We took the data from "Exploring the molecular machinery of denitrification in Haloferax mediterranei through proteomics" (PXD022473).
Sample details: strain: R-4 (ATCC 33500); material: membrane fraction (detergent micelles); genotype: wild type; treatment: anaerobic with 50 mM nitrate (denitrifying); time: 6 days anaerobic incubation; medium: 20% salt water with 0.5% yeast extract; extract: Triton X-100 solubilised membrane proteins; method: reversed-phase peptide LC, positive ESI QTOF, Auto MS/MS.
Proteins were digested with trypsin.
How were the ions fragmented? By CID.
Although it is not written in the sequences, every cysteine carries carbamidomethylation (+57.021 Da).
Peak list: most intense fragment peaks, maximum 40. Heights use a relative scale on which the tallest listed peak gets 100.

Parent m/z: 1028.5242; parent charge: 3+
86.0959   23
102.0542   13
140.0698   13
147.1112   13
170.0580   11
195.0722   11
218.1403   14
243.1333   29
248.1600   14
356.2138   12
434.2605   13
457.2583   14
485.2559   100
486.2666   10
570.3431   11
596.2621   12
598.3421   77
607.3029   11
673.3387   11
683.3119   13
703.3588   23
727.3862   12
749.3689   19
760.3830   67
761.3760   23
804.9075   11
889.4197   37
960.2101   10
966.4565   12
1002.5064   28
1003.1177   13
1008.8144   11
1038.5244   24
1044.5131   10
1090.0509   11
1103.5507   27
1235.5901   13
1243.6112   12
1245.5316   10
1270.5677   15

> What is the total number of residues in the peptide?
The peptide is 29 residues long.

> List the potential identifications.
IEIEIPDEVSAEVSNLELTIEGPN[Deamidated]GSVTK
Conf.: fairly high
Alternative assignments: none

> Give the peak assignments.
86.0959 = Imm-L/I, 102.0542 = Imm-E, 147.1112 = y1, 243.1333 = b2, 248.1600 = y2, 356.2138 = b3, 434.2605 = y4, 485.2559 = b4, 570.3431 = a5, 598.3421 = b5, 673.3387 = y13^2, 703.3588 = y7, 760.3830 = y8, 889.4197 = y9, 1002.5064 = y10, 1038.5244 = b9, 1103.5507 = y11, 1243.6112 = y24^2